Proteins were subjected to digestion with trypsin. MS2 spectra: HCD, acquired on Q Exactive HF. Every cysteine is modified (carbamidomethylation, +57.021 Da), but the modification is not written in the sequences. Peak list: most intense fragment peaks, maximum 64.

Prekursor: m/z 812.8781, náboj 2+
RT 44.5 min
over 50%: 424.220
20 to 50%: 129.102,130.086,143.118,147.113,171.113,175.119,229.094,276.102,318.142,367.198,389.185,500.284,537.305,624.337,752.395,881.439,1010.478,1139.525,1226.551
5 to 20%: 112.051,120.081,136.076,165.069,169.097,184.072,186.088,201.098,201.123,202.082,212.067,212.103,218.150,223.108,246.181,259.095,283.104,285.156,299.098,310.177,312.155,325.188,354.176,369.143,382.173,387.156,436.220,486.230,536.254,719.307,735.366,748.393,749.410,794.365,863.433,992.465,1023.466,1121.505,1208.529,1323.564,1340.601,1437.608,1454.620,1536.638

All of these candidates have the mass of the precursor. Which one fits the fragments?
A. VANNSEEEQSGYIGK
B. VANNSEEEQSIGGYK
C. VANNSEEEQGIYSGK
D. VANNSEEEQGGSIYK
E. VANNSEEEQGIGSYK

The peptide is VANNSEEEQSIGGYK (B).

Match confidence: very strong, 99%
Peaks accounted for: y4 424.220; y6 624.337; b2 171.113; y11 1226.551; y9 1010.478; y10 1139.525; y1 147.113; y8 881.439; a2 143.118; internal-NN 229.094; y1-18 129.102; y7 752.395; y5 537.305; y3 367.198; y1-17 130.086; y12 1340.601; internal-AN 186.088; y2 310.177; immonium Y 136.076; b3 285.156; internal-NS-18 184.072; y10-18 1121.505; y7-17 735.366; y9-18 992.465; y12-17 1323.564; internal-SI 201.123; internal-NN-28 201.098; y8-18 863.433; internal-NS 202.082; b5 486.230; y13-17^2 719.307; y13-17 1437.608; internal-EE 259.095; b4-17 382.173